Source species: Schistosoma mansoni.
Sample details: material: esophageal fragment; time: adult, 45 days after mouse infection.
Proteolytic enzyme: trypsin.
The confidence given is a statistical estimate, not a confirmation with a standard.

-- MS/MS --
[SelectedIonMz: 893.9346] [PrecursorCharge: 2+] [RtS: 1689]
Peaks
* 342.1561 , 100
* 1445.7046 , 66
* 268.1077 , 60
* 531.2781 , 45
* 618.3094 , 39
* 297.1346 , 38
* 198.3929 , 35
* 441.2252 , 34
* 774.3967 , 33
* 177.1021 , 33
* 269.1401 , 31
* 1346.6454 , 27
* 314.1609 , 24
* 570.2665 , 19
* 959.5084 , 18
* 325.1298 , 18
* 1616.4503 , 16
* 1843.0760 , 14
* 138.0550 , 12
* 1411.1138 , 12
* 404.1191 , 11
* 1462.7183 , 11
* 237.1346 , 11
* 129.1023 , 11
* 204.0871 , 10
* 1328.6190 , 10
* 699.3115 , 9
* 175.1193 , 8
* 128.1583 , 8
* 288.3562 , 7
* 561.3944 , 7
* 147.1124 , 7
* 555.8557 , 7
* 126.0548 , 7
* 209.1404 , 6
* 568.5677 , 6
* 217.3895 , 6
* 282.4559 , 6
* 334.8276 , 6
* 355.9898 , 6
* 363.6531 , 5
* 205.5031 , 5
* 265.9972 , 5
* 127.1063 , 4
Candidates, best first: {"FH(+57.02)VEEEGKGVSPTGEK": 0.45, "(+57.02)-FHVEEEGKGVSPTGEK": 0.25}
Annotated peaks under the best match: {"147.1124": "y1", "531.2781": "y5", "618.3094": "y6", "774.3967": "y8", "959.5084": "y10", "1346.6454": "y13", "1445.7046": "y14", "342.1561": "b2", "441.2252": "b3", "570.2665": "b4", "699.3115": "b5", "129.1023": "y1-H2O", "314.1609": "a2"}